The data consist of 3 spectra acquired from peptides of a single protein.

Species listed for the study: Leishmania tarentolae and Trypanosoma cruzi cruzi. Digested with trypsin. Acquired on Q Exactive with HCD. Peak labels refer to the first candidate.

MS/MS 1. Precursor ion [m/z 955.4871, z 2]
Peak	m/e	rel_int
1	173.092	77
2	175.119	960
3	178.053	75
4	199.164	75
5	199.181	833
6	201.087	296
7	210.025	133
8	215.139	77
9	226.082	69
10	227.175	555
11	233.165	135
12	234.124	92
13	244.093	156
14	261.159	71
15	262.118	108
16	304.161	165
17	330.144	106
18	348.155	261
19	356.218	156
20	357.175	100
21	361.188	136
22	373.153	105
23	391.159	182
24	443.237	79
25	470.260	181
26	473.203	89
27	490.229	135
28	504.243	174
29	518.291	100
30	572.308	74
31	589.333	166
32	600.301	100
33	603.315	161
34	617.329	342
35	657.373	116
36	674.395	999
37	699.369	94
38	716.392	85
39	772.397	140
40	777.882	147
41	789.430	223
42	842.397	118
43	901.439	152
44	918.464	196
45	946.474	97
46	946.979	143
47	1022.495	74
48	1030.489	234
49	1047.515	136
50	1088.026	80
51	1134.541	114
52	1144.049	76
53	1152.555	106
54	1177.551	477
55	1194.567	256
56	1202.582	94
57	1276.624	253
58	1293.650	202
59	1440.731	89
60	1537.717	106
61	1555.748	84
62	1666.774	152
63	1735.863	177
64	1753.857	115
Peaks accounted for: 175.119 [y1+ +R], 304.161 [y2+ +E], 674.395 [y5+ +TLR], 789.430 [y6+ +D], 918.464 [y7+ +E], 1047.515 [y8+ +E], 1194.567 [y9+ +F], 1293.650 [y10+ +V], 1440.731 [y11+ +F], 777.882 [y12++ +N], 842.397 [y13++ +E], 227.175 [b2+ +II], 356.218 [b3+ +E], 470.260 [b4+ +N], 617.329 [b5+ +F], 716.392 [b6+ +V], 1735.863 [b14+], 443.237 [y3-NH3+], 657.373 [y5-NH3+], 772.397 [y6-NH3+], 901.439 [y7-NH3+], 1030.489 [y8-NH3+], 1177.551 [y9-NH3+], 1276.624 [y10-NH3+], 1537.717 [y12-NH3+], 1666.774 [y13-NH3+], 600.301 [b5-NH3+], 699.369 [b6-NH3+], 199.181 [a2+], 589.333 [a5+], 946.474 [p-H2O++], 946.979 [p-NH3++], 215.139 [internal TL], 226.082 [internal EN-H2O], 234.124 [internal NF-CO], 244.093 [internal EN], 262.118 [internal NF], 357.175 [internal IEN], 361.188 [internal NFV], 373.153 [internal ENF-H2O], 391.159 [internal ENF], 490.229 [internal ENFV], 504.243 [internal IENF]
Likeliest peptide: IIENFVFEEDTLRER (prob. 99%)

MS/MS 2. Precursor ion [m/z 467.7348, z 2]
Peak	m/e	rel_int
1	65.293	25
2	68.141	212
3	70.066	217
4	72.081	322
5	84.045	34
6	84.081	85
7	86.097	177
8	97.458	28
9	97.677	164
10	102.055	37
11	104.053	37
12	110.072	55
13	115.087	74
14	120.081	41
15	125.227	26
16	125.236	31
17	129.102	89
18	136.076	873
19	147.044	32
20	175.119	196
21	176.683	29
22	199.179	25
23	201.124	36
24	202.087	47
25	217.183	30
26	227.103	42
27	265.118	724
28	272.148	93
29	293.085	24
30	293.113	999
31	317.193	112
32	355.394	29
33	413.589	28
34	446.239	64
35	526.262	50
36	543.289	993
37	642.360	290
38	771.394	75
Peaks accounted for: 175.119 [y1+ +R], 317.193 [y3+ +AA], 446.239 [y4+ +E], 543.289 [y5+ +P], 272.148 [y5++], 642.360 [y6+ +V], 771.394 [y7+ +E], 293.113 [b2+ +YE], 526.262 [y5-NH3+], 265.118 [a2+], 227.103 [internal PE], 70.066 [imm(P)], 72.081 [imm(V)], 84.045 [imm(E-H2O)], 102.055 [imm(E)], 136.076 [imm(Y)]
Likeliest peptide: YEVPEAAR (prob. 99%)

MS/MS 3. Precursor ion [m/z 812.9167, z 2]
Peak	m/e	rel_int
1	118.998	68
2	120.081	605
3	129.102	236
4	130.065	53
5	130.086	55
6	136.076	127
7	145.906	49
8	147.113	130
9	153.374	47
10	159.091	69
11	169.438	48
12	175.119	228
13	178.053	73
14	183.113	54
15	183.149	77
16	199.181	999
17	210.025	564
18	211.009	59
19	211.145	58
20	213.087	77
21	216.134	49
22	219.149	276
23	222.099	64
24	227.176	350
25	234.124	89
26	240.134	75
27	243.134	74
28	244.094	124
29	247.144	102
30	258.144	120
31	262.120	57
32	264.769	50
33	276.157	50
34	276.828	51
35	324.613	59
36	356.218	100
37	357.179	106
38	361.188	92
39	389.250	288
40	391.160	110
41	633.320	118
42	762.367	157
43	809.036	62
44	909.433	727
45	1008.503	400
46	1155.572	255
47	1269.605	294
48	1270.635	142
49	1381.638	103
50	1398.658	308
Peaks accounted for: 175.119 [y1+ +R], 389.250 [y3+ +TL], 633.320 [y5+ +ED], 762.367 [y6+ +E], 909.433 [y7+ +F], 1008.503 [y8+ +V], 1155.572 [y9+ +F], 1269.605 [y10+ +N], 1398.658 [y11+ +E], 227.176 [b2+ +II], 356.218 [b3+ +E], 1381.638 [y11-NH3+], 199.181 [a2+], 219.149 [internal FV-CO], 234.124 [internal NF-CO], 243.134 [internal IE], 244.094 [internal EN], 247.144 [internal FV], 262.120 [internal NF], 357.179 [internal IEN], 361.188 [internal NFV], 391.160 [internal ENF], 120.081 [imm(F)]
Likeliest peptide: IIENFVFEEDTLR (prob. 99%)

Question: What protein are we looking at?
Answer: Uncharacterized protein (LtaPh_3662100, A0A640KXH3, Leishmania tarentolae).

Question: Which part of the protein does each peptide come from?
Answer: IIENFVFEEDTLR (162-174), IIENFVFEEDTLRER (162-176), YEVPEAAR (221-228).

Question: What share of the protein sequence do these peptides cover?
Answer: They cover 23 of 331 residues (7%).